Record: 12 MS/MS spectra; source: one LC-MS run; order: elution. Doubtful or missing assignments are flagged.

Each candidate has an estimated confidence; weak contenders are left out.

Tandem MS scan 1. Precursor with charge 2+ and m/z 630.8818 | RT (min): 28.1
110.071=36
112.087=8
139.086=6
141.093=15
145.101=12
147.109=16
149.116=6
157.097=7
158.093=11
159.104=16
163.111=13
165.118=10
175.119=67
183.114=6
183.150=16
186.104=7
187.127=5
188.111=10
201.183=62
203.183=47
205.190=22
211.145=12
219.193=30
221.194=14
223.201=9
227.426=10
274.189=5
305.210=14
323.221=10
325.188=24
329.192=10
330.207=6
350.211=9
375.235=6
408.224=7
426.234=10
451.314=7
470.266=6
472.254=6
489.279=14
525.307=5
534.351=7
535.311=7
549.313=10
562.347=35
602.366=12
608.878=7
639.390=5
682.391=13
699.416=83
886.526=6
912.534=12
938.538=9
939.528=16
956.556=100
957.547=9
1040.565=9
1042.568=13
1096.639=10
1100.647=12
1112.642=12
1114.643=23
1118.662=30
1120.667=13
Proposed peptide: unknown
Observed mass: 1259.749 Da

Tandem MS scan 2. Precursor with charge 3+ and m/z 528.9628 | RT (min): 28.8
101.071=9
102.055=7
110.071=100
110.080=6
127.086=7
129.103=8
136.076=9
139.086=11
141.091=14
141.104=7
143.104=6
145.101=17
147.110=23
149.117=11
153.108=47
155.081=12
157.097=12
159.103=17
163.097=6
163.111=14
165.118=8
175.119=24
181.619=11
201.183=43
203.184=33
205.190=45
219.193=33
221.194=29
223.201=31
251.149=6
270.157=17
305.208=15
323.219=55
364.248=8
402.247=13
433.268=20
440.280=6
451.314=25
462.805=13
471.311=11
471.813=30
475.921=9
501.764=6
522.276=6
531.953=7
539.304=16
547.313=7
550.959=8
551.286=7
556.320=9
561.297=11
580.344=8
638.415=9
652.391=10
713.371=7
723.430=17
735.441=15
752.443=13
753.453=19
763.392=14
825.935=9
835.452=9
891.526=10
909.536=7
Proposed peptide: (itraq8)-QNTDVALHNLR [0.95]
Intensity explained: 24%; Observed mass: 1583.867 Da
Explained peaks:
| m/z | ion |
|---|---|
| 110.071 | immonium H |
| 175.119 | y1+ |
| 433.268 | b1+ |
| 723.430 | y6+ |
| 270.157 | y4++ |
| 539.304 | y4+ |
| 763.392 | b4+ |
| 402.247 | y3+ |
| 652.391 | y5+ |
| 101.071 | immonium Q |
| 547.313 | b2+ |
| 522.276 | y4-NH3+ |

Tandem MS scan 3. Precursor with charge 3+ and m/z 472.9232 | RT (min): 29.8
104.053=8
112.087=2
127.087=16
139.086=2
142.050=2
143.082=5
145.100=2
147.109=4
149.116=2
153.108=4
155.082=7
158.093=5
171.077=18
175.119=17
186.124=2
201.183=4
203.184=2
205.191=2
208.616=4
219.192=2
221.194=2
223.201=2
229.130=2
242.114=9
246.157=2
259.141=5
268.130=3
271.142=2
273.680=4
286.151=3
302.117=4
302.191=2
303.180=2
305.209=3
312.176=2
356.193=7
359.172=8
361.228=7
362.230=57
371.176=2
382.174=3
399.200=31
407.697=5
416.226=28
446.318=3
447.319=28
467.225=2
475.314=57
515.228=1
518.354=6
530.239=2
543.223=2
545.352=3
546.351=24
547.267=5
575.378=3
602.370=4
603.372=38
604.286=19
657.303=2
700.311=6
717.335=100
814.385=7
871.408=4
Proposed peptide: no confident match
Observed mass: 1415.748 Da

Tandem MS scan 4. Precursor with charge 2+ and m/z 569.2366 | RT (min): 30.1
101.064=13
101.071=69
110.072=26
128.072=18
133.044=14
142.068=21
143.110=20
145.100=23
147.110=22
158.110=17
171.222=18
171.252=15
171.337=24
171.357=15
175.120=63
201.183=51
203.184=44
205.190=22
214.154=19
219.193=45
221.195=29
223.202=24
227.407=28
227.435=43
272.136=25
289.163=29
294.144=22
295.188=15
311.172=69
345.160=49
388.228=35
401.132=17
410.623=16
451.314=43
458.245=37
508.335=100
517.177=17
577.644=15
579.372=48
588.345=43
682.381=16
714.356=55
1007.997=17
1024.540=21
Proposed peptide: unknown
Observed mass: 1136.459 Da

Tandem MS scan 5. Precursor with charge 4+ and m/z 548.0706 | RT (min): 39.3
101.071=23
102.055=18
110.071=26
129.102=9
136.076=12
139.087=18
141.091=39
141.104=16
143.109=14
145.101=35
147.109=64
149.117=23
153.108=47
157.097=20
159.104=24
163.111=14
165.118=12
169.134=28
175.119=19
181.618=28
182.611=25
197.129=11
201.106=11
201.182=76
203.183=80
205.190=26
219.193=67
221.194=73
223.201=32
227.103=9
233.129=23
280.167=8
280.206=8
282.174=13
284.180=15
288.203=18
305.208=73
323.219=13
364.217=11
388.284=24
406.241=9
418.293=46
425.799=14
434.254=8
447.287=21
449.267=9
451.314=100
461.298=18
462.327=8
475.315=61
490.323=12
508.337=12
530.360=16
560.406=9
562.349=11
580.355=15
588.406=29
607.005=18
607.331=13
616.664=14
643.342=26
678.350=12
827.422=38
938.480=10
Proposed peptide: (itraq8)-LGIVDK(itraq8)QPSPEEIR [0.75]; else something unlisted [0.25]
Observed mass: 2188.253 Da
Explained peaks:
| m/z | ion |
|---|---|
| 475.315 | b2+ |
| 418.293 | b1+ |
| 827.422 | y7+ |
| 588.406 | b3+ |
| 643.342 | y5+ |
| 101.071 | immonium Q |
| 175.119 | y1+ |
| 102.055 | immonium E |
| 288.203 | y2+ |
| 560.406 | a3+ |

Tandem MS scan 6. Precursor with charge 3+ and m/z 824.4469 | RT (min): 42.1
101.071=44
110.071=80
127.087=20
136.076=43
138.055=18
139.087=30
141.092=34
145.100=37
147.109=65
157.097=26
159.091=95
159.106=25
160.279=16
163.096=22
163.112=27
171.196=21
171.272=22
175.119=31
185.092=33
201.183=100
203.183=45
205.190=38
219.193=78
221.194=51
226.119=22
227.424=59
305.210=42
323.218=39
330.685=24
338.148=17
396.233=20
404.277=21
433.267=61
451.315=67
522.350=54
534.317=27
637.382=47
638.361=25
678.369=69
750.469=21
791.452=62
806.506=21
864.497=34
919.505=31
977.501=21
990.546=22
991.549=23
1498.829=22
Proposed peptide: (itraq8)-QTSGLQATTTWQNLDAK(itraq8) [0.99]
Intensity explained: 38%; Observed mass: 2470.319 Da
Explained peaks:
| m/z | ion |
|---|---|
| 159.091 | immonium W |
| 678.369 | b4+ |
| 451.315 | y1+ |
| 791.452 | b5+ |
| 433.267 | b1+ |
| 522.350 | y2+ |
| 637.382 | y3+ |
| 101.071 | immonium Q |
| 305.210 | whole tag |
| 864.497 | y5+ |
| 919.505 | b6+ |
| 534.317 | b2+ |
| 991.549 | b7+ iso1 |
| 990.546 | b7+ |
| 750.469 | y4+ |

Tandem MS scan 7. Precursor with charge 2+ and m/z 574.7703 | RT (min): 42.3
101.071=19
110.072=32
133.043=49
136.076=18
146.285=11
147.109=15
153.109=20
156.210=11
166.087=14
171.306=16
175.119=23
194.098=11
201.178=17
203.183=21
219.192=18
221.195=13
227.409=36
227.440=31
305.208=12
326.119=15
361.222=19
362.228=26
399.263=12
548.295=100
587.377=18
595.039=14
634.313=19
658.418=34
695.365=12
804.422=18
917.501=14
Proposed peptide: no confident match
Observed mass: 1147.526 Da

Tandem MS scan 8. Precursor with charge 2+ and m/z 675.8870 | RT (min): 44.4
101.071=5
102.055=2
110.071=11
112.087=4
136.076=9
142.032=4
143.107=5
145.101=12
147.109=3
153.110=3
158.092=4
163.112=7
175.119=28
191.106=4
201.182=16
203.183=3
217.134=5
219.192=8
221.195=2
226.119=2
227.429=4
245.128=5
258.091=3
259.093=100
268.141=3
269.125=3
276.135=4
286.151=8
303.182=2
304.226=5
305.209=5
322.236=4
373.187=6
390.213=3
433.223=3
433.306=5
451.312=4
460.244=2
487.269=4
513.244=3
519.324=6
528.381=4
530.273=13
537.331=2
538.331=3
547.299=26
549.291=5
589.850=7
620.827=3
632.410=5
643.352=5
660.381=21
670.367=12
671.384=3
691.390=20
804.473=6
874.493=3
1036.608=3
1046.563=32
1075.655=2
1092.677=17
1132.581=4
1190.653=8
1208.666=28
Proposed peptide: (ac)-DTK(itraq8)IQMLR [0.30]; else something unlisted [0.70]
Observed mass: 1349.759 Da
Explained peaks:
| m/z | ion |
|---|---|
| 259.093 | b2+ |
| 175.119 | y1+ |
| 547.299 | y4+ |
| 660.381 | y5+ |
| 691.390 | b3+ |
| 1092.677 | y6+ |
| 530.273 | y4-NH3+ |
| 804.473 | b4+ |
| 373.187 | IQM internal |
| 305.209 | whole tag |
| 217.134 | ML-CO internal |
| 643.352 | y5-NH3+ |
| 101.071 | immonium Q |
| 245.128 | ML internal |
| 158.092 | y1-NH3+ |
| 112.087 | immonium R-NH3 |
| 538.331 | y6-NH3++ |
| 1075.655 | y6-NH3+ |

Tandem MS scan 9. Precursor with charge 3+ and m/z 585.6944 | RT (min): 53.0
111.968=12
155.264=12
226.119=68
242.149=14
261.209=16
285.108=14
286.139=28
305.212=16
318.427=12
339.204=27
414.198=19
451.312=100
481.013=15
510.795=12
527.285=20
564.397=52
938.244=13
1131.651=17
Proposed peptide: unidentified
Observed mass: 1754.061 Da

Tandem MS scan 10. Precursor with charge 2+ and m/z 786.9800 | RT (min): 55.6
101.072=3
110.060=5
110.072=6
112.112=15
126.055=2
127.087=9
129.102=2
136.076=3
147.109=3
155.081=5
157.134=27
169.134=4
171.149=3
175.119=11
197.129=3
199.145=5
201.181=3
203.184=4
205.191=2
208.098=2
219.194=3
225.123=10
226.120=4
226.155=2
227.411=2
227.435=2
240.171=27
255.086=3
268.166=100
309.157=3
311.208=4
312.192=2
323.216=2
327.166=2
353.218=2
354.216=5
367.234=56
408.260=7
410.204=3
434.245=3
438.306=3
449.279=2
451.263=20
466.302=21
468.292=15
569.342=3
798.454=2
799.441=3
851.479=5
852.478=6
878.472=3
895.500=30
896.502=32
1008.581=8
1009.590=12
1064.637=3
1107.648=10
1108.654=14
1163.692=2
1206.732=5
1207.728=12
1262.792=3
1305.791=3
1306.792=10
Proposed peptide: none found
Observed mass: 1571.945 Da

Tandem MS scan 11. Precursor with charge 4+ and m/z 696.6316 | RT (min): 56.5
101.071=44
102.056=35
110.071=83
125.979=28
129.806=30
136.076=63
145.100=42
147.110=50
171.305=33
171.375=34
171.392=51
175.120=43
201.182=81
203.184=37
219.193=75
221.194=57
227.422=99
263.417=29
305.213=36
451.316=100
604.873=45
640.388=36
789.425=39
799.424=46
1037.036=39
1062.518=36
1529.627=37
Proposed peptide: no confident match
Observed mass: 2782.497 Da

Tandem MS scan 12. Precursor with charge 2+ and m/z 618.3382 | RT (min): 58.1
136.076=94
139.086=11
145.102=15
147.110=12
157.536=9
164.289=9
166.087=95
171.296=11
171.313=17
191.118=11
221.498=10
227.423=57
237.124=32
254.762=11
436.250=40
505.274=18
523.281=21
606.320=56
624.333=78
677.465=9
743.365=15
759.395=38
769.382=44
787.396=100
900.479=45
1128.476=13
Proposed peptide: no reliable match
Observed mass: 1234.662 Da

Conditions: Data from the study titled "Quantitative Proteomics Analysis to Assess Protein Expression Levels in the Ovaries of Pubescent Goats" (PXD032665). Organism: Capra hircus. Experimental condition: strain: Anhui white goat; material: ovary; itraq mix: prepubertal and pubertal ovaries. Peptides were generated by digestion with trypsin. The mass spectrometer was Q Exactive HF.